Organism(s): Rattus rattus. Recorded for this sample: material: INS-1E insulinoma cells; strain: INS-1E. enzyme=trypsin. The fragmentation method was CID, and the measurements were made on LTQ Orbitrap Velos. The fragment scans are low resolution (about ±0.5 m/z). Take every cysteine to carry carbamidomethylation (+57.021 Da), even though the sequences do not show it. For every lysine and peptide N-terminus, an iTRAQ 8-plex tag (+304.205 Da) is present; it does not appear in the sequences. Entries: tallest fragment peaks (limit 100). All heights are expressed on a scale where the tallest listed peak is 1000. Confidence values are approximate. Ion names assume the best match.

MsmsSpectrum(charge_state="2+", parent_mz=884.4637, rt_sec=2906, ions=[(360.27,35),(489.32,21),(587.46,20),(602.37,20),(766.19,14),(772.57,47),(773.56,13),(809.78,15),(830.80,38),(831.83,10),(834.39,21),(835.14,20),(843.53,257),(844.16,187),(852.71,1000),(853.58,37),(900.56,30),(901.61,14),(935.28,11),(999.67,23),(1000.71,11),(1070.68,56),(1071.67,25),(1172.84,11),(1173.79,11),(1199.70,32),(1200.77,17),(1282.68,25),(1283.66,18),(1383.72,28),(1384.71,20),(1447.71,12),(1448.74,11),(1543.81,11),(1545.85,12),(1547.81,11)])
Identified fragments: y3 +QGR at 360.27, y4 +E at 489.32, y5 +L at 602.37, y7 +GL at 772.57, y8 +Q at 900.56, y9 +V at 999.67, y10 +A at 1070.68, y11 +E at 1199.70, y7 iso1 at 773.56, y8 iso1 at 901.61, y9 iso1 at 1000.71, y10 iso1 at 1071.67, y11 iso1 at 1200.77
Suggested sequence: TM[+31.9898]EAVQGLLEQGR (40%); else another sequence or form (60%)
Precursor neutral mass: 1766.913 Da